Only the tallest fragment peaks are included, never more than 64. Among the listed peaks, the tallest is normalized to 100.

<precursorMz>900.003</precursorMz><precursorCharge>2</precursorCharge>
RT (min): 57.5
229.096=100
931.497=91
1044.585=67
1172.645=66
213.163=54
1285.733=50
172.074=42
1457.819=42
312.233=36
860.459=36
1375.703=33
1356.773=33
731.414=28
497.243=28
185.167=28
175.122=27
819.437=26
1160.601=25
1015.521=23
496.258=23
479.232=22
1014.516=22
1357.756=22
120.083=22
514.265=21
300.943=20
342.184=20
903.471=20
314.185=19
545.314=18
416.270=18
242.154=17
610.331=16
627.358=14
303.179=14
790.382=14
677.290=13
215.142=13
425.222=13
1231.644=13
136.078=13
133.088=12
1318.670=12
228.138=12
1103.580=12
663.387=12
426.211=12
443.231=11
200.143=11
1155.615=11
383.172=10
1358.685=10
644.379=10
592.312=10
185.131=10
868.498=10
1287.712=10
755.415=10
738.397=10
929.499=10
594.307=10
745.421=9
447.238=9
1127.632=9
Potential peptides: {"NGGITALQIAESVEIQR": "99%"}
Calculated mass: 1797.9585 Da | Share of listed intensity explained: 61% | Bonds covered: 15 of 16 | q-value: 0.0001 | Source protein: Putative transcriptional regulator (NifA/NtrC family), LevR (BTBSAS_40058, A0A1D2KTN0) | Position in protein: 26-42 | Protein's organism: Brochothrix thermosphacta
What each peak is: {"172.074": "b2+", "175.122": "y1+", "185.131": "internal-AL", "215.142": "internal-IT", "228.138": "internal-GGI", "229.096": "b3+", "242.154": "internal-LQ", "303.179": "y2+", "314.185": "a4+", "342.184": "b4+", "416.270": "y3+", "425.222": "b5-H2O+", "443.231": "b5+", "496.258": "b6-H2O+", "497.243": "b6-NH3+", "514.265": "b6+", "545.314": "y4+", "610.331": "b7-NH3+", "627.358": "b7+", "644.379": "y5+", "731.414": "y6+", "738.397": "b8-NH3+", "755.415": "b8+", "860.459": "y7+", "868.498": "b9+", "931.497": "y8+", "1044.585": "y9+", "1155.615": "b12+", "1172.645": "y10+", "1285.733": "y11+", "1356.773": "y12+", "1457.819": "y13+"}

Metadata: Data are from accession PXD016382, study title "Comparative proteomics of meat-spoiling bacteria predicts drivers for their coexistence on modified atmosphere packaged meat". Conditions of this sample: material: bacterial cells; medium: meat simulation medium; time: exponential growth phase. Cleavage enzyme: trypsin. Mass spectrometer: Q Exactive HF-X. Fragmentation method: HCD.